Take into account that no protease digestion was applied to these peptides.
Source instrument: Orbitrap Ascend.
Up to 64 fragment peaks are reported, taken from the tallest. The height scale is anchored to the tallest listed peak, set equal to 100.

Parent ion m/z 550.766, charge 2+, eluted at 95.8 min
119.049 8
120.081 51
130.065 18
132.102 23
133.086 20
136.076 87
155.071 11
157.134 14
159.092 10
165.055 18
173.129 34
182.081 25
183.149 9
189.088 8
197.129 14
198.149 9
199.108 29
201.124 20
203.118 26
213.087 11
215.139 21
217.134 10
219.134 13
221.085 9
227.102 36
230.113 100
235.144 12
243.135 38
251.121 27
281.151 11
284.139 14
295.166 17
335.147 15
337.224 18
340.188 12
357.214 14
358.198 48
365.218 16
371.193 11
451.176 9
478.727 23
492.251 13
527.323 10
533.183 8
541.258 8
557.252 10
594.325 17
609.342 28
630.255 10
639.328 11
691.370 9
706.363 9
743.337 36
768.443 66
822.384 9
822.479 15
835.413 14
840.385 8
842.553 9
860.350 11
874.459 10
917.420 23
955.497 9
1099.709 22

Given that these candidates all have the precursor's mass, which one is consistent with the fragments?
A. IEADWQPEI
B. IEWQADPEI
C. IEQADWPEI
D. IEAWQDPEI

The answer is C.

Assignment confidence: 99%
Assigned peaks:
132.102 → y1+
358.198 → y3+
243.135 → b2+
371.193 → b3+
557.252 → b5+
743.337 → b6+
840.385 → b7+
340.188 → y3-H2O+
822.384 → b7-H2O+
215.139 → a2+
159.092 → W immonium